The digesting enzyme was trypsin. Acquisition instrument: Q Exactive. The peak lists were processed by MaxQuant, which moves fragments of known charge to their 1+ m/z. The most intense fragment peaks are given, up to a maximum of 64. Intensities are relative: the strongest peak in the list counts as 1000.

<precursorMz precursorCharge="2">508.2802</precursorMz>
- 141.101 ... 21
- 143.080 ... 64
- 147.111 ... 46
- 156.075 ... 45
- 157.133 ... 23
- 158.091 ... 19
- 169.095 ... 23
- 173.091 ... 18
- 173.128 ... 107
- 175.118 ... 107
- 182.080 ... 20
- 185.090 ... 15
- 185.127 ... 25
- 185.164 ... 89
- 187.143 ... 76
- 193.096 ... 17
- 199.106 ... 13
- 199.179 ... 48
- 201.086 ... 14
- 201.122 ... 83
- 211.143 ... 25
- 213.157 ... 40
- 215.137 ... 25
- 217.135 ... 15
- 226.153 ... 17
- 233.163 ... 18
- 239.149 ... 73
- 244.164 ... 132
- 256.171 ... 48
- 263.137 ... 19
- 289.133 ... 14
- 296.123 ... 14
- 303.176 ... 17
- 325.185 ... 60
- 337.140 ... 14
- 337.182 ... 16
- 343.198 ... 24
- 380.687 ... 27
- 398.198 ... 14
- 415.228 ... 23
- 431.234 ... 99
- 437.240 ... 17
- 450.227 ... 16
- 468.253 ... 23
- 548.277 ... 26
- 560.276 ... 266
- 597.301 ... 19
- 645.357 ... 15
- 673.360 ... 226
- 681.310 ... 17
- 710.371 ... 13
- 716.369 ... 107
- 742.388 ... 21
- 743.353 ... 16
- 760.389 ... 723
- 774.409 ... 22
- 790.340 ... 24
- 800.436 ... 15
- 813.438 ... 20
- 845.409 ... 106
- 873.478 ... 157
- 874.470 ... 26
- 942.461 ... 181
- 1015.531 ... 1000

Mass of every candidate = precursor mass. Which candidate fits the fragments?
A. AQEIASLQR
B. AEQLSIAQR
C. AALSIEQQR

Selected: C, AALSIEQQR. Matched b and y ions per candidate: 2 for A, 3 for B and 11 for C.

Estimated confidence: very strong
Fragment ions:
143.080  b2
158.091  y1-NH3
175.118  y1
303.176  y2
325.185  b4-H2O
337.182  y5^2
343.198  b4
431.234  y3
437.240  y7^2
560.276  y4
673.360  y5
742.388  y6-H2O
760.389  y6
873.478  y7